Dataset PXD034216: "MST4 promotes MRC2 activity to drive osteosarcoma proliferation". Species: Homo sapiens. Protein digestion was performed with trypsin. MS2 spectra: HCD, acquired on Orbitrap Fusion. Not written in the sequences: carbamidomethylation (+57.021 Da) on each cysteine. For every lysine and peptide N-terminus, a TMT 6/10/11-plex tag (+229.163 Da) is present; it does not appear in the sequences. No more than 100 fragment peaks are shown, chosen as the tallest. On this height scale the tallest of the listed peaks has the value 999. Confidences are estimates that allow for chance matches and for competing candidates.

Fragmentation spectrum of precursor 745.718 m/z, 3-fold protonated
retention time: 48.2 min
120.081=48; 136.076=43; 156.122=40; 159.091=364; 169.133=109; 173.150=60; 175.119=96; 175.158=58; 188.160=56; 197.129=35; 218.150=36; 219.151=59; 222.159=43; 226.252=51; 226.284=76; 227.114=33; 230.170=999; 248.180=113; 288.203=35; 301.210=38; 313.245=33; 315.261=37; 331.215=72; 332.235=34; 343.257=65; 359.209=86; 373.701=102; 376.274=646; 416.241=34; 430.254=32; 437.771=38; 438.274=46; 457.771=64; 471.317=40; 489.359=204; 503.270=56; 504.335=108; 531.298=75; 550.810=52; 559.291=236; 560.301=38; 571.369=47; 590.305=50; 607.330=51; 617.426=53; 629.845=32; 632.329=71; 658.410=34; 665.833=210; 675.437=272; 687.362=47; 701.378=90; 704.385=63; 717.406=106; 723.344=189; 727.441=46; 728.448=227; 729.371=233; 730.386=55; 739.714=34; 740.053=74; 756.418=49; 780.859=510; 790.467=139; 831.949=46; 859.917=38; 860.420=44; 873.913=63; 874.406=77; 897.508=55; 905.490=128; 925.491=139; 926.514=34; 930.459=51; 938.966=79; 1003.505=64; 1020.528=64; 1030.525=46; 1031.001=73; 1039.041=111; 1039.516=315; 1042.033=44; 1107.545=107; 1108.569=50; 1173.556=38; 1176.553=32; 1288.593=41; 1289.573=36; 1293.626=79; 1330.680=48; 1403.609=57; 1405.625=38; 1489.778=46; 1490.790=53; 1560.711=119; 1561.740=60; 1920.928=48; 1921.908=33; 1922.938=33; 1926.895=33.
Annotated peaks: {"y1 +K": 376.27, "y2 +L": 489.36, "y3 +W": 675.44, "y4 +D": 790.47, "y5 +D": 905.49, "y6 +D": 1020.53, "y7 +S": 1107.55, "y8 +W": 1293.63, "y10 +PV": 1489.78, "y14++": 938.97, "b1 +E": 359.21, "b2 +G": 416.24, "b3 +S": 503.27, "b4 +S": 590.31, "b5++ +R": 373.70, "b10": 1330.68, "b10++": 665.83, "b11++ +D": 723.34, "b12 +D": 1560.71, "b12++": 780.86, "b13++ +W": 873.91, "b14++ +L": 930.46, "y3-NH3": 658.41, "y6-NH3": 1003.51, "b5-NH3": 729.37, "b7-NH3": 925.49, "a1": 331.22, "precursor-H2O+++": 739.71, "precursor-NH3+++": 740.05, "internal PV-CO": 169.13, "internal PV": 197.13, "imm(W)": 159.09, "whole tag": 230.17, "y10 isotope": 1490.79}
Proposed peptides:
- EGSSRPVWSDDDWLK (99%)
Calculated monoisotopic mass: 2234.1373 Da; Share of listed intensity explained: 57%; Bond coverage: 13 of 14; Protein's organism: Homo sapiens; Precursor neutral mass: 2234.132 Da